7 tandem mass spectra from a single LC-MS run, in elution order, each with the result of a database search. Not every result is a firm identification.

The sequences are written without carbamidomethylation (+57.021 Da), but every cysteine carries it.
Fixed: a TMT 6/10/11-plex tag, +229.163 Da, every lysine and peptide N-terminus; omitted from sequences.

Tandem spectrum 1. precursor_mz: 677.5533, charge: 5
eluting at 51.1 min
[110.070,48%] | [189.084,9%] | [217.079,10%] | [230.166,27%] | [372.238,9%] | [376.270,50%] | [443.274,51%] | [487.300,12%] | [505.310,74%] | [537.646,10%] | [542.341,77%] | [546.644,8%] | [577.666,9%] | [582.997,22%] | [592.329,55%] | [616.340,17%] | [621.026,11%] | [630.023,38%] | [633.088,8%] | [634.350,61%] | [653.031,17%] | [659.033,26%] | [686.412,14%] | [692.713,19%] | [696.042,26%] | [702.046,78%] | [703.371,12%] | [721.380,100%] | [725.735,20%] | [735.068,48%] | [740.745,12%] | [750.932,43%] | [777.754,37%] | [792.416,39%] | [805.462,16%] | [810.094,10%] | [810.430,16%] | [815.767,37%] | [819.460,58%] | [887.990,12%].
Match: AAAVPVEFKEHHLSEVQNM[Oxidation]ASEEK [confident, 99%]
Precursor mass error: -14.7 ppm
Backbone bonds with an ion: 18 of 23
Peak assignments: 376.270 (y1+), 505.310 (y2+), 634.350 (y3+), 721.380 (y4+), 792.416 (y5+), 372.238 (b2+), 443.274 (b3+), 542.341 (b4+), 686.412 (b9++), 750.932 (b10++), 819.460 (b11++), 546.644 (b11+++), 887.990 (b12++), 592.329 (b12+++), 630.023 (b13+++), 659.033 (b14+++), 702.046 (b15+++), 735.068 (b16+++), 777.754 (b17+++), 815.767 (b18+++), 487.300 (y2-H2O+), 616.340 (y3-H2O+), 703.371 (y4-H2O+), 189.084 (internal SE-CO), 217.079 (internal SE), 110.070 (immonium H), 230.166 (whole tag)

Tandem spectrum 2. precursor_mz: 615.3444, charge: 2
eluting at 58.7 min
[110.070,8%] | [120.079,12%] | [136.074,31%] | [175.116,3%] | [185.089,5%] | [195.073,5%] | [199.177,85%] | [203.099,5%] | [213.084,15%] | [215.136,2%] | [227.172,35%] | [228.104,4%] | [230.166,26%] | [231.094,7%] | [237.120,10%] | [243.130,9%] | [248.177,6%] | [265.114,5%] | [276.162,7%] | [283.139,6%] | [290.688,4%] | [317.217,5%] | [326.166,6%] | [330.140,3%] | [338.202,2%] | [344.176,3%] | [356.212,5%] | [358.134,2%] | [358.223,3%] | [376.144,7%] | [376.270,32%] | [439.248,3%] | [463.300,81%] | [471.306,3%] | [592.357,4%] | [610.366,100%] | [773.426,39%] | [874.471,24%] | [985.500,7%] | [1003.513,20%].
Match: unassigned

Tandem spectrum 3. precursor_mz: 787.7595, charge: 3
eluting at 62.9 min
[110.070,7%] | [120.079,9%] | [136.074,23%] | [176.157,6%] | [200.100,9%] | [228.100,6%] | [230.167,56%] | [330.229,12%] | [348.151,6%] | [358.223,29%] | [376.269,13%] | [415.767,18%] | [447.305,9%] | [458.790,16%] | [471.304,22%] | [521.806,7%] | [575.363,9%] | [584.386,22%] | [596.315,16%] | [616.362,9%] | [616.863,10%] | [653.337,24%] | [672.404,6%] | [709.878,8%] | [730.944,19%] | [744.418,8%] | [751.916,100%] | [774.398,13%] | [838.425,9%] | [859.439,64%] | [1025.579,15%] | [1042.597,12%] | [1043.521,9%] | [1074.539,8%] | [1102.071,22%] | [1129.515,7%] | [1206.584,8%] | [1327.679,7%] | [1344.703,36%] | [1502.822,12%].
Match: QILEVMACQMGPWLVK [doubtful, 35%]
Peak assignments: 376.269 (y1+), 358.223 (b1+), 471.304 (b2+), 584.386 (b3+), 330.229 (a1+), 230.167 (whole tag)

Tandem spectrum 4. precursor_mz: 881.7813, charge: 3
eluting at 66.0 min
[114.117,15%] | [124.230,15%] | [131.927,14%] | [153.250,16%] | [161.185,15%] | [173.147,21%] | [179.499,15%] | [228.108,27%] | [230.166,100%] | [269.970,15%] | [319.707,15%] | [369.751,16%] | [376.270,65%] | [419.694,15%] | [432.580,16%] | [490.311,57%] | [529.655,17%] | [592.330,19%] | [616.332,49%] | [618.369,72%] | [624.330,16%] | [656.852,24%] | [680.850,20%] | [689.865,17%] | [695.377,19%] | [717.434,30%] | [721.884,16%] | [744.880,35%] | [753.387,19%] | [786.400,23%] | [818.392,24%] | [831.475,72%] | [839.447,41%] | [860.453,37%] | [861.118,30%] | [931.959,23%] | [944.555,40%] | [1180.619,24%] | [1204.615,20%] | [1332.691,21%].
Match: M[Oxidation]SM[Oxidation]KEVDEQMLNVQNK [tentative, 50%]; else M[Oxidation]SMKEVDEQM[Oxidation]LNVQNK [doubtful, 20%]; else MSM[Oxidation]KEVDEQM[Oxidation]LNVQNK [doubtful, 20%]
The doubt is over which residue is modified.
Peak assignments under the best match: 376.270 (y1+), 490.311 (y2+), 618.369 (y3+), 717.434 (y4+), 831.475 (y5+), 944.555 (y6+), 1332.691 (y9+), 860.453 (precursor-CH4SO+++), 230.166 (whole tag)

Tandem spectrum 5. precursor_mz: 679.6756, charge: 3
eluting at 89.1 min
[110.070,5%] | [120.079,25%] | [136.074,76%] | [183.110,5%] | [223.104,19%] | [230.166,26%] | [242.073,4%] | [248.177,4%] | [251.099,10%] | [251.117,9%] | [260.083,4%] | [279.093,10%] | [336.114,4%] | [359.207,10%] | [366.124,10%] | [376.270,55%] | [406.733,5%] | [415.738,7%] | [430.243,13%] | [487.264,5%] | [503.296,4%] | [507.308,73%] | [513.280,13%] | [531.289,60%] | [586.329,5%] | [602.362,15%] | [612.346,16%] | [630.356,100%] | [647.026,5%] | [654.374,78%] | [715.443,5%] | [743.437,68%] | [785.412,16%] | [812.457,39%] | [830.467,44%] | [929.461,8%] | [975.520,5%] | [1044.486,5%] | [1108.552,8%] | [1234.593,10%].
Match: EATVLSYDGSMFMK [confident, 99%]
Precursor mass error: -15.4 ppm
Backbone bonds with an ion: 12 of 13
Peak assignments: 376.270 (y1+), 507.308 (y2+), 654.374 (y3+), 785.412 (y4+), 929.461 (y6+), 1044.486 (y7+), 359.207 (b1+), 430.243 (b2+), 531.289 (b3+), 630.356 (b4+), 743.437 (b5+), 830.467 (b6+), 1108.552 (b8+), 513.280 (b3-H2O+), 612.346 (b4-H2O+), 812.457 (b6-H2O+), 975.520 (b7-H2O+), 1234.593 (b10-H2O+), 503.296 (a3+), 602.362 (a4+), 715.443 (a5+), 223.104 (internal SY-CO), 242.073 (internal DGS-H2O), 251.099 (internal SY), 260.083 (internal DGS), 279.093 (internal YD), 336.114 (internal YDG), 366.124 (internal SYD), 120.079 (immonium F), 136.074 (immonium Y), 230.166 (whole tag)

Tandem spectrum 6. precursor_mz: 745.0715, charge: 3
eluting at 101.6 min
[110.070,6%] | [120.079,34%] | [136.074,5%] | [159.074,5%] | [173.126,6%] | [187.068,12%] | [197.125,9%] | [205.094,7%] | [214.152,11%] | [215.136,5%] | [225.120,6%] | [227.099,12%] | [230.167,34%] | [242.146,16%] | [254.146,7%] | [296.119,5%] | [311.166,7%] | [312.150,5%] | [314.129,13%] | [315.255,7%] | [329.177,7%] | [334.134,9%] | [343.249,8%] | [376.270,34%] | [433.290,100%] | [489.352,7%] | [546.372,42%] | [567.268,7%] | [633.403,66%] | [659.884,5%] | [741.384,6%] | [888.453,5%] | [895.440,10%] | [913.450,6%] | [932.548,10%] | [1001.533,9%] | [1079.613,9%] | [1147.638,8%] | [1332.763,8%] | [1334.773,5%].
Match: no reliable match

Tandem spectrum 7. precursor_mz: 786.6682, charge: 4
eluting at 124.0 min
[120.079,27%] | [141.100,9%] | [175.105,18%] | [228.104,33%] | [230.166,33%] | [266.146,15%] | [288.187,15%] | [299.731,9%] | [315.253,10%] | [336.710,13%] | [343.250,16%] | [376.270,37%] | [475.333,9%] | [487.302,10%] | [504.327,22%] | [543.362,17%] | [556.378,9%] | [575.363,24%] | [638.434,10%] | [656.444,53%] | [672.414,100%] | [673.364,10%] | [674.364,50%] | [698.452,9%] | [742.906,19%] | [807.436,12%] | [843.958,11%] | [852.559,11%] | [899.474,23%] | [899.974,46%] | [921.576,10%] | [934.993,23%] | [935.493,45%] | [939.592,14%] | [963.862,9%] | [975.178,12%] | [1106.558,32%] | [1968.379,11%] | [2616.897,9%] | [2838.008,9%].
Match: LLIEMEQRLEQGQAIDDLM[Oxidation]PAQK [fairly confident, 90%]
Precursor mass error: -10.6 ppm
Backbone bonds with an ion: 10 of 22
Peak assignments: 376.270 (y1+), 504.327 (y2+), 575.363 (y3+), 288.187 (y3++), 672.414 (y4+), 336.710 (y4++), 343.250 (b1+), 698.452 (b4+), 742.906 (b10++), 899.474 (b13++), 934.993 (b14++), 1106.558 (b17++), 487.302 (y2-NH3+), 315.253 (a1+), 230.166 (whole tag), 899.974 (b13++ isotope), 935.493 (b14++ isotope)

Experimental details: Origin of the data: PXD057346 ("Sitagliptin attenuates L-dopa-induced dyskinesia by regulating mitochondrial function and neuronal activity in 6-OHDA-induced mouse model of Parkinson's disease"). The specimen is from Mus musculus. The protease here was trypsin. Instrument: Orbitrap Exploris 240; fragmentation: HCD.